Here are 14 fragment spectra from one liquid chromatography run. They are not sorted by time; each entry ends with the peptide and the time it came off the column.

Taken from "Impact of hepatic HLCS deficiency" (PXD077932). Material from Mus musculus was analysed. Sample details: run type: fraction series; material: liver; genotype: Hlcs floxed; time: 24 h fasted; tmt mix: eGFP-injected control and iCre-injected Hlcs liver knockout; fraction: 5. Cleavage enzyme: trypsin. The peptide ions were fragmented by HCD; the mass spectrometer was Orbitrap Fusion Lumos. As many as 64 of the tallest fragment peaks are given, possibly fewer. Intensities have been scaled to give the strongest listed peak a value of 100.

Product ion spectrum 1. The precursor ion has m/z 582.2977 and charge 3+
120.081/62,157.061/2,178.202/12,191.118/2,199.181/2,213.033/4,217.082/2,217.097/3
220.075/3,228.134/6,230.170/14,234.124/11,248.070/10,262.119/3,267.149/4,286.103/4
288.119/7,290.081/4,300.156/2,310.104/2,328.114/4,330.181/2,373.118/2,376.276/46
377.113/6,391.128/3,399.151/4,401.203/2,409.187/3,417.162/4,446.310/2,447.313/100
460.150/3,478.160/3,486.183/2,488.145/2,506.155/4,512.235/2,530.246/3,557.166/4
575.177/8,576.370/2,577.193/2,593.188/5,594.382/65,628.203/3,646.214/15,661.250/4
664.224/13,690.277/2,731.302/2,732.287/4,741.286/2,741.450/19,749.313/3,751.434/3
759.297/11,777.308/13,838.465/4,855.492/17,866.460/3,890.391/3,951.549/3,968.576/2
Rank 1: SC[+57.0215]ETDALINFFAK[+229.1629]
Assignment confidence: confident
Lower-ranked matches: none
Assignments: 120.08 is immonium F, 217.08 is int. TD, 220.08 is a2, 228.13 is int. IN, 230.17 is intact tag, 234.12 is int. NF-28, 248.07 is b2, 262.12 is int. NF, 288.12 is int. TDA, 290.08 is int. C[+57.0215]E, 300.16 is int. DAL, 373.12 is int. C[+57.0215]ET-18, 376.28 is y1, 377.11 is b3, 391.13 is int. C[+57.0215]ET, 401.20 is int. TDAL, 409.19 is int. NFF, 417.16 is int. ETDA, 447.31 is y2, 460.15 is b4-18, 478.16 is b4, 506.16 is int. C[+57.0215]ETD, 575.18 is b5-18, 576.37 is y3-18, 593.19 is b5, 594.38 is y3, 646.21 is b6-18, 664.22 is b6, 741.45 is y4, 749.31 is a7, 759.30 is b7-18, 777.31 is b7, 838.47 is y5-17, 855.49 is y5, 890.39 is b8, 951.55 is y6-17, 968.58 is y6
Retention time: 71.8 min

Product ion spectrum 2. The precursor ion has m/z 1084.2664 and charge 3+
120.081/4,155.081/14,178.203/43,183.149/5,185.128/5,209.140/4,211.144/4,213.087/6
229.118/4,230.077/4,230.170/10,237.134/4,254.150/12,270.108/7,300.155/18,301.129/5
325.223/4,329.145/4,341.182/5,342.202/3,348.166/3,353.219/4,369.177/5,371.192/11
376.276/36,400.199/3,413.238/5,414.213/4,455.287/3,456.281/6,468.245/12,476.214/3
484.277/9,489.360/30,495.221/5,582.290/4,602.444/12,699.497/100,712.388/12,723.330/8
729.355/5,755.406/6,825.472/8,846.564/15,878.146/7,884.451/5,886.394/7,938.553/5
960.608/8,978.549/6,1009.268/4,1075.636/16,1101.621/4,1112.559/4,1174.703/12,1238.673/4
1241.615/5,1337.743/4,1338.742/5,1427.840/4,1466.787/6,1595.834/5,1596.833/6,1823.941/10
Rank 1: ADIALVELLYHVEELDPGVVDNFPLLK[+229.1629]
Assignment confidence: confident
Lower-ranked matches: none
Assignments: 120.08 is immonium F, 155.08 is int. PG, 183.15 is int. PL-28, 185.13 is int. IA, 209.14 is int. HV-28, 211.14 is int. PL, 213.09 is int. DP, 229.12 is int. DI, 230.08 is int. DN, 230.17 is intact tag, 237.13 is int. HV, 254.15 is int. PGV, 270.11 is int. DPG, 300.16 is b3, 301.13 is int. YH, 329.15 is int. VDN, 342.20 is int. LVE, 353.22 is int. PGVV, 369.18 is int. DPGV, 371.19 is b4, 376.28 is y1, 400.20 is int. YHV, 413.24 is int. DIAL, 414.21 is int. LYH, 455.29 is int. LVEL, 456.28 is a5, 468.25 is int. PGVVD, 476.21 is int. VDNF, 484.28 is b5, 489.36 is y2, 495.22 is int. HVEE, 582.29 is int. PGVVDN, 602.44 is y3, 699.50 is y4, 712.39 is b7, 825.47 is b8, 846.56 is y5, 938.55 is b9, 960.61 is y6, 1075.64 is y7, 1101.62 is b10, 1174.70 is y8, 1238.67 is b11, 1337.74 is b12, 1338.74 is b12 iso1, 1427.84 is y11, 1466.79 is b13, 1595.83 is b14, 1596.83 is b14 iso1, 1823.94 is b16
Retention time: 81.6 min

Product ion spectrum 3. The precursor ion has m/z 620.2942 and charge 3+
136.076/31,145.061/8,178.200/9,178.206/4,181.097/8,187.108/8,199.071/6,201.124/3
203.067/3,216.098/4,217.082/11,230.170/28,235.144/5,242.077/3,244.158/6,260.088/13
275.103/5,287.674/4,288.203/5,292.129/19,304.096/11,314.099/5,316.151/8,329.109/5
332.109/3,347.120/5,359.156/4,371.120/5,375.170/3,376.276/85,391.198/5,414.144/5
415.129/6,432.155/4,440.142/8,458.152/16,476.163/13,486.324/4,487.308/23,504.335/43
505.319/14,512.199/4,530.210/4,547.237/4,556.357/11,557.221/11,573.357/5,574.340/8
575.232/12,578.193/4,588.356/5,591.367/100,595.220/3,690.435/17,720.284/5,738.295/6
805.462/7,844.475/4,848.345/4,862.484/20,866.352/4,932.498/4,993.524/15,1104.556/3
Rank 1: SGDSEVYQMGDVSQK[+229.1629]
Assignment confidence: confident
Lower-ranked matches: none
Assignments: 136.08 is immonium Y, 145.06 is b2, 187.11 is int. VS, 199.07 is int. SE-18, 203.07 is int. DS, 216.10 is int. SQ, 217.08 is int. SE, 230.17 is intact tag, 242.08 is b3-18, 244.16 is y2-17^2+, 260.09 is b3, 287.67 is y3-17^2+, 292.13 is int. YQ, 304.10 is int. MGD, 314.10 is int. DSE-18, 316.15 is int. SEV, 329.11 is b4-18, 332.11 is int. DSE, 347.12 is b4, 359.16 is int. GDVS, 376.28 is y1, 391.20 is int. VYQ, 432.16 is int. QMGD, 458.15 is b5-18, 476.16 is b5, 486.32 is y2-18, 487.31 is y2-17, 504.34 is y2, 547.24 is a6, 557.22 is b6-18, 573.36 is y3-18, 574.34 is y3-17, 575.23 is b6, 591.37 is y3, 690.44 is y4, 720.28 is b7-18, 738.30 is b7, 805.46 is y5, 844.48 is y6-18, 848.35 is b8-18, 862.48 is y6, 866.35 is b8, 993.52 is y7, 1104.56 is y8-17
Retention time: 45.6 min

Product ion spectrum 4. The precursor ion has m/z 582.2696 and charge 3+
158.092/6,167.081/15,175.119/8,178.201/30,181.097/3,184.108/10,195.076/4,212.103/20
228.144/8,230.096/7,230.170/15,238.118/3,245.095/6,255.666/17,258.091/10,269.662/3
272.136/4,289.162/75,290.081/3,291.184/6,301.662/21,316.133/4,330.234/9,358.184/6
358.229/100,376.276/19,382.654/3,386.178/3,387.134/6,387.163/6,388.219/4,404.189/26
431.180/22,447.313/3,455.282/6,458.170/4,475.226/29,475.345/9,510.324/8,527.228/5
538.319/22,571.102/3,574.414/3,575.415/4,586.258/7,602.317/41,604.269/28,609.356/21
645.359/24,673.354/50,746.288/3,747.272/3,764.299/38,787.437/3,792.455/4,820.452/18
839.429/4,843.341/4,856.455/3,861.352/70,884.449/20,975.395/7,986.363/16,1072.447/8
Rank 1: [+229.1629]-QPM[+15.9949]APNPC[+57.0215]EAN[+0.9840]GGR
Assignment confidence: confident
Lower-ranked matches: none
Assignments: 158.09 is y1-17, 175.12 is y1, 184.11 is int. PN-28, 212.10 is int. PN, 230.10 is int. PC[+57.0215]-28, 230.17 is intact tag, 238.12 is y5^2+, 245.10 is int. PM[+15.9949], 258.09 is int. PC[+57.0215], 272.14 is y3-17, 289.16 is y3, 290.08 is int. C[+57.0215]E, 316.13 is int. PM[+15.9949]A, 330.23 is a1, 358.23 is b1, 382.65 is y7^2+, 386.18 is y4-18, 387.13 is int. PC[+57.0215]E, 387.16 is y4-17, 404.19 is y4, 431.18 is y8^2+, 455.28 is b2, 458.17 is int. PC[+57.0215]EA, 475.23 is y5, 527.23 is int. PM[+15.9949]APN, 538.32 is b3-64, 586.26 is y6-18, 602.32 is b3, 604.27 is y6, 609.36 is b4-64, 645.36 is a4, 673.35 is b4, 746.29 is y7-18, 747.27 is y7-17, 764.30 is y7, 820.45 is b6-64, 843.34 is y8-18, 856.46 is a6, 861.35 is y8, 884.45 is b6, 975.40 is y9, 1072.45 is y10
Retention time: 27.7 min

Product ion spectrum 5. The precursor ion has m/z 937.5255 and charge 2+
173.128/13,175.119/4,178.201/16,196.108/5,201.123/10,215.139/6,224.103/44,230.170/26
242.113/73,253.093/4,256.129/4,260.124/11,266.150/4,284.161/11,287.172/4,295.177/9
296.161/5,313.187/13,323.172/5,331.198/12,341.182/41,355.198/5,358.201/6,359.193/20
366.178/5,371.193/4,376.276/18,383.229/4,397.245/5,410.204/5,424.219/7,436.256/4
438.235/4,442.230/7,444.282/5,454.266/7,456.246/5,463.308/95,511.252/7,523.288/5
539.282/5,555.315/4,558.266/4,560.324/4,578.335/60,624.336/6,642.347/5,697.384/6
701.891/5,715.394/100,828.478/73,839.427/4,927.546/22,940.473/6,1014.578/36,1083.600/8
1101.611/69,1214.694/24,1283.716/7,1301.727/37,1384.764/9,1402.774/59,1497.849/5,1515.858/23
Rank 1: GTTVITSLSSVLHDSK[+229.1629]
Assignment confidence: confident
Lower-ranked matches: none
Assignments: 173.13 is int. TV-28, 201.12 is int. TV, 215.14 is int. IT, 230.17 is intact tag, 242.11 is b3-18, 253.09 is int. HD, 260.12 is b3, 331.20 is a4, 341.18 is b4-18, 359.19 is b4, 366.18 is int. LHD, 376.28 is y1, 454.27 is b5-18, 463.31 is y2, 555.32 is b6-18, 560.32 is y3-18, 578.34 is y3, 642.35 is b7-18, 697.38 is y4-18, 701.89 is y11^2+, 715.39 is y4, 828.48 is y5, 927.55 is y6, 1014.58 is y7, 1083.60 is y8-18, 1101.61 is y8, 1214.69 is y9, 1283.72 is y10-18, 1301.73 is y10, 1384.76 is y11-18, 1402.77 is y11, 1497.85 is y12-18, 1515.86 is y12
Retention time: 61.9 min

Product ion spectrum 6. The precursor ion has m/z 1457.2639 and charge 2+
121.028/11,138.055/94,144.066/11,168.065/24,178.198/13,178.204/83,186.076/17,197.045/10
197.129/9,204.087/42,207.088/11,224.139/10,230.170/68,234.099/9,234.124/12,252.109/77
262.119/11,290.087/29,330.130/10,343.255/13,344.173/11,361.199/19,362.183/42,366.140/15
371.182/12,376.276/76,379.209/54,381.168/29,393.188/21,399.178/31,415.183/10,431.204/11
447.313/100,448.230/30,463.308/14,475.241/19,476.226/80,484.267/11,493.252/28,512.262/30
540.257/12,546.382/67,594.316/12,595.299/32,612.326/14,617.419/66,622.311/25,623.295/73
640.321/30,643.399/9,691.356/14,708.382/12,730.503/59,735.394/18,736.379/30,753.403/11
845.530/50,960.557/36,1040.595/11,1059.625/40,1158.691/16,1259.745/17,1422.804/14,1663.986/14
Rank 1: QIHNFISTSTFSQYTVVDDIAVAK[+229.1629]
Assignment confidence: confident
Lower-ranked matches: none
Assignments: 224.14 is b2-18, 230.17 is intact tag, 234.12 is int. NF-28, 252.11 is int. HN, 262.12 is int. NF, 330.13 is int. VDD, 361.20 is b3-18, 362.18 is b3-17, 376.28 is y1, 379.21 is b3, 399.18 is int. HNF, 415.18 is int. DDIA, 447.31 is y2, 475.24 is b4-18, 476.23 is b4-17, 493.25 is b4, 512.26 is int. IHNF, 546.38 is y3, 612.33 is a5, 617.42 is y4, 622.31 is b5-18, 623.30 is b5-17, 640.32 is b5, 730.50 is y5, 735.39 is b6-18, 736.38 is b6-17, 753.40 is b6, 845.53 is y6, 960.56 is y7, 1059.63 is y8, 1158.69 is y9, 1259.75 is y10, 1422.80 is y11
Retention time: 67.0 min

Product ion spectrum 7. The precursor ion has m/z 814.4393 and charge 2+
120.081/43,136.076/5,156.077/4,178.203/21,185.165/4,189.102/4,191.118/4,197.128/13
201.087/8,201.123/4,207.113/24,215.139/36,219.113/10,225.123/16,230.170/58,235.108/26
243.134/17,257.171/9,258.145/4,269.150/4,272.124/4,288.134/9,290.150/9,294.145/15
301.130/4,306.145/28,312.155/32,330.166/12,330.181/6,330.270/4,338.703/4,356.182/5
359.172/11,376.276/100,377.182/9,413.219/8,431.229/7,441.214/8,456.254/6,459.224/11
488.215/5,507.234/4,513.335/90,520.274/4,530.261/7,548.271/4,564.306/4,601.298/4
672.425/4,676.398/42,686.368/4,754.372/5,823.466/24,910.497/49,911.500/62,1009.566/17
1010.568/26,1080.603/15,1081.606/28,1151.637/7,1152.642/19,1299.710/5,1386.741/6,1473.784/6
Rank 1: ELSFAAVSFYHK[+229.1629]
Assignment confidence: confident
Lower-ranked matches: none
Assignments: 120.08 is immonium F, 136.08 is immonium Y, 191.12 is int. FA-28, 201.12 is int. LS, 207.11 is int. SF-28, 215.14 is a2, 219.11 is int. FA, 225.12 is b2-18, 230.17 is intact tag, 235.11 is int. SF, 243.13 is b2, 258.15 is int. AVS, 288.13 is int. SFA-18, 290.15 is int. FAA, 301.13 is int. YH, 306.15 is int. SFA, 312.16 is b3-18, 330.17 is b3, 376.28 is y1, 377.18 is int. SFAA, 459.22 is b4-18, 513.34 is y2, 520.27 is a5, 530.26 is b5-18, 548.27 is b5, 601.30 is b6-18, 676.40 is y3, 823.47 is y4, 910.50 is y5, 1009.57 is y6, 1080.60 is y7, 1151.64 is y8
Retention time: 61.1 min

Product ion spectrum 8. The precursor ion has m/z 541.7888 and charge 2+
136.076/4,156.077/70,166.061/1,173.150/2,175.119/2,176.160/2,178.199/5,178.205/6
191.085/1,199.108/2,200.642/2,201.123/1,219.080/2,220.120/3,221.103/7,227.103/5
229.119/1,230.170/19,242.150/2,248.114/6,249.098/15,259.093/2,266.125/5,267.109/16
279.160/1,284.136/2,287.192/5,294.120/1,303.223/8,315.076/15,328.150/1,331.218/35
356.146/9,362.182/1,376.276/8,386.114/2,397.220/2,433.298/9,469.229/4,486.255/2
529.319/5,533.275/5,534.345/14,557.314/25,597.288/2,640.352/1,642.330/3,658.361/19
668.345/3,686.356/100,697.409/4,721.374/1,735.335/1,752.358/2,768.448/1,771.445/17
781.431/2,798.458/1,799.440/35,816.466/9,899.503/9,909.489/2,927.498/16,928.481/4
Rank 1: [+229.1629]-TPEELQH
Assignment confidence: confident
Lower-ranked matches: none
Assignments: 156.08 is y1, 199.11 is int. PE-28, 227.10 is int. PE, 230.17 is intact tag, 242.15 is int. LQ, 259.09 is int. EE, 266.13 is y2-18, 267.11 is y2-17, 284.14 is y2, 303.22 is a1, 331.22 is b1, 356.15 is int. PEE, 397.22 is y3, 469.23 is int. PEEL, 529.32 is a3, 533.28 is precursor-17^2+, 557.31 is b3, 597.29 is int. PEELQ, 658.36 is a4, 668.35 is b4-18, 686.36 is b4, 735.34 is y6-17, 752.36 is y6, 771.45 is a5, 781.43 is b5-18, 799.44 is b5, 899.50 is a6, 909.49 is b6-18, 927.50 is b6
Retention time: 27.2 min

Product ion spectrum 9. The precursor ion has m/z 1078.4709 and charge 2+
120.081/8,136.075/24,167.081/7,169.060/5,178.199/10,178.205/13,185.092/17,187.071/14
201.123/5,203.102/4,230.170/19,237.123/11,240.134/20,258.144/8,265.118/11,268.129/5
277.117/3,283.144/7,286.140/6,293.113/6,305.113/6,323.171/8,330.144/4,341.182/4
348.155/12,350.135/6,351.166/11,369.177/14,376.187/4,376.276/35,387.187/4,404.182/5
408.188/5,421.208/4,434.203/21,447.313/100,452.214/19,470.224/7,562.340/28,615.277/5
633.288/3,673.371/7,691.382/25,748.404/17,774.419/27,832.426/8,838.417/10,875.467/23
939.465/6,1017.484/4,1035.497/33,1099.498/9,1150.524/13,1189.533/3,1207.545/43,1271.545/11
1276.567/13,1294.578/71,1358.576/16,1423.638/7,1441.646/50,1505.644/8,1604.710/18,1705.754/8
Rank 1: EGVTTYFSGDC[+57.0215]TM[+15.9949]EDAK[+229.1629]
Assignment confidence: confident
Lower-ranked matches: none
Assignments: 120.08 is immonium F, 136.08 is immonium Y, 169.06 is b2-18, 187.07 is b2, 230.17 is intact tag, 258.14 is a3, 268.13 is b3-18, 286.14 is b3, 369.18 is b4-18, 376.28 is y1, 387.19 is b4, 447.31 is y2, 470.22 is b5-18, 562.34 is y3, 633.29 is b6-18, 673.37 is y4-18, 691.38 is y4, 774.42 is y5-64, 838.42 is y5, 875.47 is y6-64, 939.47 is y6, 1035.50 is y7-64, 1099.50 is y7, 1150.52 is y8-64, 1207.55 is y9-64, 1271.55 is y9, 1294.58 is y10-64, 1358.58 is y10, 1441.65 is y11-64, 1505.64 is y11, 1604.71 is y12-64, 1705.75 is y13-64
Retention time: 51.8 min

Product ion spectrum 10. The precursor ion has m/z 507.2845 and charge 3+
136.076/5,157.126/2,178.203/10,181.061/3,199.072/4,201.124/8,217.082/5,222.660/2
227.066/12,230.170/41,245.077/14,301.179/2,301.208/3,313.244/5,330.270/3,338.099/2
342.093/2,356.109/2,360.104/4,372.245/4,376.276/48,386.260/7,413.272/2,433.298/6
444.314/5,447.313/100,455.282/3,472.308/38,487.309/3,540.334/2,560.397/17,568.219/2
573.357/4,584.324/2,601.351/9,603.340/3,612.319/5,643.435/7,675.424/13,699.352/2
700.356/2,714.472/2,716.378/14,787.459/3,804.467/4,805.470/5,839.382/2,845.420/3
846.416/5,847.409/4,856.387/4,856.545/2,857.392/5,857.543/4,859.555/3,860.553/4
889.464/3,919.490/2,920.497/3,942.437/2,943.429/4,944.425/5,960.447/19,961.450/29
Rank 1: NK[+229.1629]EDEDIAK[+229.1629]
Assignment confidence: confident
Lower-ranked matches: none
Assignments: 217.08 is int. ED-28, 227.07 is int. ED-18, 230.17 is intact tag, 245.08 is int. ED, 301.18 is b3^2+, 342.09 is int. DED-18, 360.10 is int. DED, 376.28 is y1, 444.31 is a2, 447.31 is y2, 455.28 is b2-17, 472.31 is b2, 487.31 is int. K[+229.1629]E, 560.40 is y3, 573.36 is a3, 584.32 is b3-17, 601.35 is b3, 675.42 is y4, 699.35 is b4-17, 716.38 is b4, 804.47 is y5, 845.42 is b5, 919.49 is y6, 942.44 is b6-18, 943.43 is b6-17, 944.43 is b6-17 iso1, 960.45 is b6
Retention time: 27.8 min

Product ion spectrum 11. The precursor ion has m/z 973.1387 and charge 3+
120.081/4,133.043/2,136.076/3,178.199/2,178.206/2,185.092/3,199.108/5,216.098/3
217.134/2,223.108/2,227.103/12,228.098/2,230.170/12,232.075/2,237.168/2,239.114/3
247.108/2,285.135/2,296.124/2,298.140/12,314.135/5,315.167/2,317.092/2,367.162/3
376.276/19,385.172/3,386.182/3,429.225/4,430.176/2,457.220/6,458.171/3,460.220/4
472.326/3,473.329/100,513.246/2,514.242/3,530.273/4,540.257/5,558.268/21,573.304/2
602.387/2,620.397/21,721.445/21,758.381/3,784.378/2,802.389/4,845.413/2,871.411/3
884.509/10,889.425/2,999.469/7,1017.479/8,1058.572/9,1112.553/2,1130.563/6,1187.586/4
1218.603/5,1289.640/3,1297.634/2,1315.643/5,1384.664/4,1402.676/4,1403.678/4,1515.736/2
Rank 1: ATFHTPFSQLGQSPEAC[+57.0215]SSYTFPK[+229.1629]
Assignment confidence: confident
Lower-ranked matches: none
Assignments: 120.08 is immonium F, 133.04 is immonium C(cam), 136.08 is immonium Y, 185.09 is int. SP, 199.11 is int. TP, 216.10 is int. SQ, 227.10 is int. PE, 230.17 is intact tag, 232.08 is int. AC[+57.0215], 237.17 is y2^2+, 239.11 is int. HT, 285.14 is int. FH, 296.12 is int. SPE-18, 298.14 is int. PEA, 314.14 is int. SPE, 376.28 is y1, 385.17 is int. SPEA, 386.18 is int. TFH, 429.23 is a4, 457.22 is b4, 458.17 is int. PEAC[+57.0215], 460.22 is int. PFSQ, 473.33 is y2, 530.27 is a5, 540.26 is b5-18, 558.27 is b5, 573.30 is int. PFSQL, 602.39 is y3-18, 620.40 is y3, 721.45 is y4, 784.38 is b7-18, 802.39 is b7, 871.41 is b8-18, 884.51 is y5, 889.43 is b8, 999.47 is b9-18, 1017.48 is b9, 1058.57 is y7, 1112.55 is b10-18, 1130.56 is b10, 1187.59 is b11, 1218.60 is y8, 1289.64 is y9, 1297.63 is b12-18, 1315.64 is b12, 1384.66 is b13-18, 1402.68 is b13, 1403.68 is b13 iso1, 1515.74 is y11
Retention time: 61.8 min

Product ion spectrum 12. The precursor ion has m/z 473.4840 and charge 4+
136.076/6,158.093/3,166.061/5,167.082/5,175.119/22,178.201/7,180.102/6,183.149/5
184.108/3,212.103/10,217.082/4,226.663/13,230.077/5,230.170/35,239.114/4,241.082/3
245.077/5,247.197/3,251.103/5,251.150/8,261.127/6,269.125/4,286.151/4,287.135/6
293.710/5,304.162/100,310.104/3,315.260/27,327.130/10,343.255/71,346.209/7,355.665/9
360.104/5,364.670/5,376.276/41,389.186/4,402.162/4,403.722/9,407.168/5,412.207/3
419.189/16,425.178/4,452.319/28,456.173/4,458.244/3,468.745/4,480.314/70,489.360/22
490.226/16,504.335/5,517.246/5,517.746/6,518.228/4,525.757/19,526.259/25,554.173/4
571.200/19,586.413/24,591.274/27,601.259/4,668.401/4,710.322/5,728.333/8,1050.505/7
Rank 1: [+229.1629]-LHPNDEDIHTAN[+0.9840]ER
Assignment confidence: confident
Lower-ranked matches: none
Assignments: 158.09 is y1-17, 175.12 is y1, 184.11 is int. PN-28, 212.10 is int. PN, 217.08 is int. DE-28, 230.08 is int. ND, 230.17 is intact tag, 239.11 is int. HT, 245.08 is int. DE, 251.15 is int. IH, 286.15 is y2-18, 287.14 is y2-17, 304.16 is y2, 315.26 is a1, 327.13 is int. PND, 343.26 is b1, 346.21 is b4^2+, 355.67 is y6-18^2+, 360.10 is int. DED, 364.67 is y6^2+, 402.16 is y3-17, 403.72 is b5^2+, 412.21 is y7-18^2+, 419.19 is y3, 425.18 is int. HTAN[+0.9840], 452.32 is a2, 456.17 is int. PNDE, 480.31 is b2, 490.23 is y4, 517.25 is b7-17^2+, 517.75 is b7-17^2+ iso1, 525.76 is b7^2+, 571.20 is int. PNDED, 591.27 is y5, 710.32 is y6-18, 728.33 is y6, 1050.51 is b7
Retention time: 27.8 min

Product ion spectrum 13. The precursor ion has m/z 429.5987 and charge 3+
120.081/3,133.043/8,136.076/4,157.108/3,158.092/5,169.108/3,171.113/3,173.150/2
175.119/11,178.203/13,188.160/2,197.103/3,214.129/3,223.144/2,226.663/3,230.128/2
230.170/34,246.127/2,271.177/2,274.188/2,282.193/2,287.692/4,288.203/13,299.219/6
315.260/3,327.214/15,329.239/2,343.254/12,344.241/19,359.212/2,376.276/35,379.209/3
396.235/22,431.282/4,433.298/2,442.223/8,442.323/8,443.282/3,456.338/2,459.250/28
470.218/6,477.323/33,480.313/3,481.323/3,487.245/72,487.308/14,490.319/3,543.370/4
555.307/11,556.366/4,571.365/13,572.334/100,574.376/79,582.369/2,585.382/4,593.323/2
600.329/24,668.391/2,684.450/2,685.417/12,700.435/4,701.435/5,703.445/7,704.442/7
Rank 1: RGLC[+57.0215]IIPTK[+229.1629]
Assignment confidence: confident
Lower-ranked matches: none
Assignments: 133.04 is immonium C(cam), 171.11 is int. GL, 197.10 is b2-17, 214.13 is b2, 230.17 is intact tag, 287.69 is y3^2+, 299.22 is a3, 327.21 is b3, 376.28 is y1, 459.25 is a4, 470.22 is b4-17, 477.32 is y2, 487.25 is b4, 556.37 is y3-18, 572.33 is a5, 574.38 is y3, 600.33 is b5
Retention time: 47.1 min

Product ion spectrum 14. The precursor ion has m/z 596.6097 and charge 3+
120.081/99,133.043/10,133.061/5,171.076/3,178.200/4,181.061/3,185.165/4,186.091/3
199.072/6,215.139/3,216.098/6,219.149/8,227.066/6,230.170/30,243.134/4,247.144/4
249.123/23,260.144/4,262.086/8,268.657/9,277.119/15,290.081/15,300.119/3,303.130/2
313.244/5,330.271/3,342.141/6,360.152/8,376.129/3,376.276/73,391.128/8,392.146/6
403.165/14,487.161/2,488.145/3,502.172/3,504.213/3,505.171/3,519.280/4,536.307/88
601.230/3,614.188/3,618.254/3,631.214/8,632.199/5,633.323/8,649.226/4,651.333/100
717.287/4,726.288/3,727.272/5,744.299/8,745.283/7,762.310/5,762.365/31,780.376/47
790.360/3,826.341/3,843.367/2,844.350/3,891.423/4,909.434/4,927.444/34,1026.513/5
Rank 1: GSNTC[+57.0215]ELVFEDC[+57.0215]K[+229.1629]
Assignment confidence: confident
Lower-ranked matches: none
Assignments: 120.08 is immonium F, 133.04 is immonium C(cam), 215.14 is int. EL-28, 216.10 is int. NT, 219.15 is int. VF-28, 230.17 is intact tag, 243.13 is int. EL, 247.14 is int. VF, 249.12 is int. FE-28, 260.14 is y2-17^2+, 262.09 is int. TC[+57.0215], 268.66 is y2^2+, 277.12 is int. FE, 290.08 is int. C[+57.0215]E, 303.13 is int. SNT, 342.14 is b4-18, 360.15 is b4, 376.13 is int. NTC[+57.0215], 376.28 is y1, 391.13 is int. TC[+57.0215]E, 392.15 is int. FED, 403.17 is int. C[+57.0215]EL, 502.17 is b5-18, 504.21 is int. TC[+57.0215]EL, 505.17 is int. NTC[+57.0215]E, 519.28 is y2-17, 536.31 is y2, 631.21 is b6-18, 632.20 is b6-17, 633.32 is y3-18, 649.23 is b6, 651.33 is y3, 744.30 is b7-18, 745.28 is b7-17, 762.31 is b7, 762.37 is y4-18, 780.38 is y4, 843.37 is b8-18, 844.35 is b8-17, 909.43 is y5-18, 927.44 is y5, 1026.51 is y6
Retention time: 52.5 min